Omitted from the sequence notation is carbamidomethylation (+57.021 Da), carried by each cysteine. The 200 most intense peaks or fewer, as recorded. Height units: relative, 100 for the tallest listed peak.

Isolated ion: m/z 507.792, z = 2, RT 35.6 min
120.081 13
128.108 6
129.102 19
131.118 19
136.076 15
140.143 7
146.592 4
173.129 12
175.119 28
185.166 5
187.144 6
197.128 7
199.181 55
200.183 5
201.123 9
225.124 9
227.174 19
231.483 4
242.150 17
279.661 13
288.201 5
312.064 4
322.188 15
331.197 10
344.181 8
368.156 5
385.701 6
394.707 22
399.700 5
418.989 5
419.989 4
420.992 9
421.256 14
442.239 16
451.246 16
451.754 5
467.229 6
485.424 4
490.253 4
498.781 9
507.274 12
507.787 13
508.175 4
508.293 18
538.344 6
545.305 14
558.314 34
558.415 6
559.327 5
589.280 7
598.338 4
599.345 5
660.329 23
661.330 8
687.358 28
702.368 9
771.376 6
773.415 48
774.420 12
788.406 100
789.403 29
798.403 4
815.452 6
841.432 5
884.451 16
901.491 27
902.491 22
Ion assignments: F immonium 120.081; y1 175.119; a2 199.181; a2 iso1 200.183; b2 227.174; y4^2 279.661; y2 322.188; y5^2 344.181; internal TEH 368.156; y6-H2O^2 385.701; y6^2 394.707; y3 421.256; y7-H2O^2 442.239; y7^2 451.246; internal TEHV 467.229; p-H2O^2 498.781; p^2 507.787; y4 558.314; y5 687.358; y6-NH3 771.376; y6 788.406; y6 iso1 789.403; y7 901.491; y7 iso1 902.491
Sequence: LLTEHVFR [99%]
Modifications: none; Elemental formula: C47H75N13O12; Theoretical neutral mass: 1013.5658 Da; Bonds covered: 7 of 7; Protein match: Reticulon-4 receptor-like 2 (RTN4RL2, Q86UN3); Protein's organism: Homo sapiens; Measured neutral mass: 1013.569 Da; Order not fixed by the main ion series: none

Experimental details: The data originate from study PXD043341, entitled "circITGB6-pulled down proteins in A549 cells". Organism(s): Homo sapiens. RNA pull-down with biotinylated antisense probes and streptavidin beads from A549 lysate; SDS-PAGE, Coomassie stain, in-gel reduction, alkylation and trypsin digestion, C18 ZipTip desalting; nanoLC-MS/MS on Orbitrap (Q Exactive); Proteome Discoverer 1.4. Sample conditions: strain: A549; material: cell lysate pull-down eluate. The protein sample was treated with trypsin for digestion. Acquisition details: instrument Q Exactive, fragmentation HCD.